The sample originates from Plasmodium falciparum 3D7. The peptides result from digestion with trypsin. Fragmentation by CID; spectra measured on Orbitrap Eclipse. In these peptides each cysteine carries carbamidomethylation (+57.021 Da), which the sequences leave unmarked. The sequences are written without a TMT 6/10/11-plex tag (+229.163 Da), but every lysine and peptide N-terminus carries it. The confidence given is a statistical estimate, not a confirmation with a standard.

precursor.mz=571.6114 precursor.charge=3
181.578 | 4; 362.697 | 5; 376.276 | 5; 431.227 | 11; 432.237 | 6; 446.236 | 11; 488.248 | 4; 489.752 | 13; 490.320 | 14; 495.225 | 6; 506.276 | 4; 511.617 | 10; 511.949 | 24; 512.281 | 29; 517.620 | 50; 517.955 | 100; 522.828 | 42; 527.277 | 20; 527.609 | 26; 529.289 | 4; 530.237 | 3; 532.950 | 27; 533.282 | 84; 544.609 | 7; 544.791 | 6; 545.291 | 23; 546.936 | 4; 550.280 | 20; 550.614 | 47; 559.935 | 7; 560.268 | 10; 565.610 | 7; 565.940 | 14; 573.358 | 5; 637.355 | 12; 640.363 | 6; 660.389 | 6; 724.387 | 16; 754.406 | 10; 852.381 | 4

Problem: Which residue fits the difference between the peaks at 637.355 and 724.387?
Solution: The spacing comes out at 87.032. That corresponds to serine (S), residue mass 87.032.

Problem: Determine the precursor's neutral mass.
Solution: From (m/z − 1.00728) × 3 we get 1711.812 Da.

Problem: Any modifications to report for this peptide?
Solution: Yes, it carries phosphorylation on S3 and oxidation on M8.

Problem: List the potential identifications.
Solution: NNS[Phospho]INHSM[Oxidation]NK
P(correct): 99%

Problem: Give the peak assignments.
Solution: y(4)++ = 362.697; y(1) = 376.276; y(5)++ = 431.227; b(6)-H3PO4++ = 446.236; y(6)++ = 488.248; b(7)-H3PO4++ = 489.752; y(2) = 490.320; b(6)++ = 495.225; b(3)-H3PO4 = 527.277; y(7)++ = 544.791; parent-CH4SO+++ = 550.280; parent-H2O+++ = 565.610; parent-NH3+++ = 565.940; y(3)-CH4SO = 573.358; y(3) = 637.355; b(4)-H3PO4 = 640.363; y(4)-CH4SO = 660.389; y(4) = 724.387; b(5)-H3PO4 = 754.406; b(5) = 852.381

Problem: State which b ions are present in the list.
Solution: b5 and b6.

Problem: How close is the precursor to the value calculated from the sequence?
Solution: The error is +0.3 ppm relative to the theoretical m/z of 571.6112.